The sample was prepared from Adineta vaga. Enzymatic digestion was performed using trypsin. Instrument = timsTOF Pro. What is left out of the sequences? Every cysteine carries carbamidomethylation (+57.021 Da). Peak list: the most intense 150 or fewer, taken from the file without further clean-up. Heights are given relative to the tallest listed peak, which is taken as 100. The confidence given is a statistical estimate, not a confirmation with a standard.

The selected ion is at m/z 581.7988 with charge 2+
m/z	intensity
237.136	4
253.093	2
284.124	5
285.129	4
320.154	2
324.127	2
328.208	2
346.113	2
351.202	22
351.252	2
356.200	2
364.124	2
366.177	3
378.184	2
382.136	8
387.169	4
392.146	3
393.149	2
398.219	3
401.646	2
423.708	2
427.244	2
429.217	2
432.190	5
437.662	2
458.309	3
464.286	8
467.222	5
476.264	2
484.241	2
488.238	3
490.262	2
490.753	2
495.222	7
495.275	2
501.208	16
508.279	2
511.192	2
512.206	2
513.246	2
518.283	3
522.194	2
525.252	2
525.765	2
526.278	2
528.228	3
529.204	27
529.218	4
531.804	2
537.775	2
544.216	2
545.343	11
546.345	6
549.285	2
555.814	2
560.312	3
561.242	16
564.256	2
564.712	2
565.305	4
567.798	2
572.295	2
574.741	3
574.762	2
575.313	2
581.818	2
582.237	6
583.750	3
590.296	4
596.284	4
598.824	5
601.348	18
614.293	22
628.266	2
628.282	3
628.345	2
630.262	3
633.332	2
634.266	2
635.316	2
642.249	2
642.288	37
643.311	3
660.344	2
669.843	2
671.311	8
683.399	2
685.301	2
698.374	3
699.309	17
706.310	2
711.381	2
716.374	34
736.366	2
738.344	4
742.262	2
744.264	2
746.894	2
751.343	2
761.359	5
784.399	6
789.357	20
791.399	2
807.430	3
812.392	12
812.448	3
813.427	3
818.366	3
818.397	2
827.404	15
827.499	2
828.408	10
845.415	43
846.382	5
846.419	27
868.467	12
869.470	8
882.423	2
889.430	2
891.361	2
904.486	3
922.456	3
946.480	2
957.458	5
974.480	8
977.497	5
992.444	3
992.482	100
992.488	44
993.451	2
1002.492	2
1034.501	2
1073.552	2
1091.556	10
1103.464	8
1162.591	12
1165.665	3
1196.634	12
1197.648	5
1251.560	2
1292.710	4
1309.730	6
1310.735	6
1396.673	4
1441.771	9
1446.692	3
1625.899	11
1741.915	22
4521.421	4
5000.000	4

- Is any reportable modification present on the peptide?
  No, nothing to report.

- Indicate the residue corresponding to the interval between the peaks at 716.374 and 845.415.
  Subtraction gives 129.041, which matches the residue mass of glutamate (E) (129.043).

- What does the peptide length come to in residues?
  Its length is 10 residues.

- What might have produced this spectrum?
  AVFEDHIFGK
Match confidence: near certain

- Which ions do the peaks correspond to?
  351.202 y3, 364.124 internal EDH-H2O, 366.177 internal DHI, 382.136 internal EDH, 392.146 internal FED, 398.219 internal HIF, 429.217 b4-H2O, 464.286 y4, 495.222 internal EDHI, 513.246 internal DHIF, 529.204 internal FEDH, 601.348 y5, 671.311 a6, 699.309 b6, 716.374 y6, 784.399 a7, 812.392 b7, 827.404 y7-H2O, 828.408 y7-H2O 13C, 845.415 y7, 846.419 y7 13C, 974.480 y8-H2O, 992.482 y8, 1091.556 y9, 1162.591 precursor